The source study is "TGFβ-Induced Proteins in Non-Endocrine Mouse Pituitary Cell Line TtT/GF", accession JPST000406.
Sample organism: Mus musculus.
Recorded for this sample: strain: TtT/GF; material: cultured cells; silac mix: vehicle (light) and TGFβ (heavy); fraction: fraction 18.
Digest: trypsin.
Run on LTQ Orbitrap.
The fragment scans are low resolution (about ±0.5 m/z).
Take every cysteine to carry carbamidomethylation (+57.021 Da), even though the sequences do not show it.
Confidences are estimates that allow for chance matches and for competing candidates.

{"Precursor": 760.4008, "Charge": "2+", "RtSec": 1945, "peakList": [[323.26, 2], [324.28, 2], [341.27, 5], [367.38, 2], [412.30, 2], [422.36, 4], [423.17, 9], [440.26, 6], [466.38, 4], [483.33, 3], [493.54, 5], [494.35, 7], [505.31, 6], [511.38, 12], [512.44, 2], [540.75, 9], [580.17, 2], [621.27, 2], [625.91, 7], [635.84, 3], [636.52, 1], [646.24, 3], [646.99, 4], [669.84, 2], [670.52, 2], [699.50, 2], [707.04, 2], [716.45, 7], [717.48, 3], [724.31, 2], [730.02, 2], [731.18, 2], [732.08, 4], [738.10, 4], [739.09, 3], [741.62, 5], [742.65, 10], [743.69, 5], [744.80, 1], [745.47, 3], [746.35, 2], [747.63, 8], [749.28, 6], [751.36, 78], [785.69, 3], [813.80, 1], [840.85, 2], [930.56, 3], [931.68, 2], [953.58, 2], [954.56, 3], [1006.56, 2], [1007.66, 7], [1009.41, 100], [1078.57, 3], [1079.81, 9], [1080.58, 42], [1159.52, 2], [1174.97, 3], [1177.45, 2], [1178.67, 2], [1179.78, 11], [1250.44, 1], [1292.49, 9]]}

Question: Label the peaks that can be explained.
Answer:
1009.41: y11
505.31: y11 2+
1080.58: y12
540.75: y12 2+
1179.78: y13
646.99: y14 2+
341.27: b3
440.26: b4
511.38: b5
1079.81: b12
324.28: b3-NH3
422.36: b4-H2O
493.54: b5-H2O
412.30: a4
483.33: a5
423.17: b4-NH3 or y4-H2O
1292.49: y14 or b14-H2O
751.36: precursor-H2O 2+

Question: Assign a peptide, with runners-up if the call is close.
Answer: QVLVAPGNAGTACAGK[+6.0201] 0.99

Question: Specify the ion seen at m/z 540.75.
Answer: Ion: y12 2+. m/z: 540.75. Corresponds to the last 12 residues (APGNAGTACAGK), charge 2+.

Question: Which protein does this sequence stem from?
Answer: Trifunctional purine biosynthetic protein adenosine-3 (Gart, Q64737), residues 29 to 44.